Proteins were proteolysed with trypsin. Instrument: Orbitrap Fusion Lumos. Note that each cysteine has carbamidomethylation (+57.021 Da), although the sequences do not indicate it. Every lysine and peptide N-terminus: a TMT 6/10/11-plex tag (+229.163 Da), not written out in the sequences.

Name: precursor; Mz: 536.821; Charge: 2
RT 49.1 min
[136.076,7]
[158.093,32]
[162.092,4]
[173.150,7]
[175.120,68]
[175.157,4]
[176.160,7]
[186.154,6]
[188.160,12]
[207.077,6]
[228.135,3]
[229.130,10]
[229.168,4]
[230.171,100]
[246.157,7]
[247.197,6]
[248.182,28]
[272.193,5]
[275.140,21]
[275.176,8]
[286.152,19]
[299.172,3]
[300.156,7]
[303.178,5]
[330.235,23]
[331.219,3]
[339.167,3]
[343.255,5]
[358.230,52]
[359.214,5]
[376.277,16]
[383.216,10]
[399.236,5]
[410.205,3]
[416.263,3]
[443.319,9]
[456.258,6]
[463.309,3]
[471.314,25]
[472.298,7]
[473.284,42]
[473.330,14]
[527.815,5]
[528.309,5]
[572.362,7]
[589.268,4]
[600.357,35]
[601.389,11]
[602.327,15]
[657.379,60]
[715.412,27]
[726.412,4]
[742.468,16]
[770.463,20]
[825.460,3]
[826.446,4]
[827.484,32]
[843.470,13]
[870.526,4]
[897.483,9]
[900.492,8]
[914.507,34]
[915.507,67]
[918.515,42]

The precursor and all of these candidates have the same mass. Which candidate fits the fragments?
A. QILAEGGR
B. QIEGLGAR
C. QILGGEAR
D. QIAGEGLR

Select B (QIEGLGAR).

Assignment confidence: very strong
Fragment matches: 175.120 -> y1, 246.157 -> y2, 303.178 -> y3, 416.263 -> y4, 473.284 -> y5, 602.327 -> y6, 715.412 -> y7, 358.230 -> b1, 471.314 -> b2, 600.357 -> b3, 657.379 -> b4, 770.463 -> b5, 827.484 -> b6, 158.093 -> y1-17, 229.130 -> y2-17, 286.152 -> y3-17, 399.236 -> y4-17, 456.258 -> y5-17, 330.235 -> a1, 443.319 -> a2, 572.362 -> a3, 742.468 -> a5, 527.815 -> parent-18^2, 528.309 -> parent-17^2, 228.135 -> GLG internal, 299.172 -> GLGA internal, 300.156 -> IEG internal, 230.171 -> whole tag